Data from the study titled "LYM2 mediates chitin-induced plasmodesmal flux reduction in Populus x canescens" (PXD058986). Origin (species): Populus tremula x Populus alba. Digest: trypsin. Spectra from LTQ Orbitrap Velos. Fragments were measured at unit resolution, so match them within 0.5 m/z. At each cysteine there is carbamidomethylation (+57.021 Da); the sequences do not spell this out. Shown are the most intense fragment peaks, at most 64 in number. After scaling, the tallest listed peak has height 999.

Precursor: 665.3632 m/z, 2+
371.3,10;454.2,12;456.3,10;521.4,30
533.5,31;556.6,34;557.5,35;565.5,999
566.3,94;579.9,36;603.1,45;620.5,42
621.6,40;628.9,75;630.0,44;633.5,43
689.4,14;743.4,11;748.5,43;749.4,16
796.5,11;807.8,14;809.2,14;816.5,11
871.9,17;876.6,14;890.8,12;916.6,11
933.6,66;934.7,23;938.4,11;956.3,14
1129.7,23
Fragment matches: y_4 521.4, y_5 620.5, y_7 748.5, y_9 933.6, y_11 1129.7, y_11++ 565.5, y_7 iso1 749.4, y_9 iso1 934.7
Ranking: {"SLPVGQGAVM(+15.99)LNK": "99%"}
Mods: oxidation on M10; Formula: C57H100N16O18S; Theoretical neutral mass: 1328.7122 Da; Mass error: -0.3 ppm; Backbone bonds with an ion: 5 of 12; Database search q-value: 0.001; Specificity: one end was not made by the enzyme; Residues the ladder does not order: S1-L2, P3-V4, G5-Q6, G7-A8, M10-K13